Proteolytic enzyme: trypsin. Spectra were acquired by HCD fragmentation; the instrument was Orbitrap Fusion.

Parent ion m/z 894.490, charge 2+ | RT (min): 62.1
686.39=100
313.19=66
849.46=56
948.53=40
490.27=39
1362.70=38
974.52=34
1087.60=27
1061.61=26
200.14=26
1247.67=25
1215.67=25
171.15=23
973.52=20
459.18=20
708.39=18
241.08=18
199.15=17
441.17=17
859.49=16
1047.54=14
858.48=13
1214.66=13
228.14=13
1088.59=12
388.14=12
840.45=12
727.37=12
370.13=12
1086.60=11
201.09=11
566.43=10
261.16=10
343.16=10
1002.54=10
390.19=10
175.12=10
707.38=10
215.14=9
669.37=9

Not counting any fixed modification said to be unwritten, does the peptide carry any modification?
Nope.

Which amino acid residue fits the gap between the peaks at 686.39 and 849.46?
Observed 163.07, residue mass 163.06, matched to tyrosine (Y).

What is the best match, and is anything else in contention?
VVNIDGEIVYPVTQNK
Match confidence: 99%

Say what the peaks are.
171.15: a2; 199.15: b2; 200.14: internal NI-CO; 228.14: internal NI; 261.16: y2; 313.19: b3; 343.16: internal NID; 490.27: y4; 669.37: y6-NH3; 686.39: y6; 727.37: b7; 840.45: b8; 849.46: y7; 948.53: y8; 1061.61: y9; 1247.67: y11; 1362.70: y12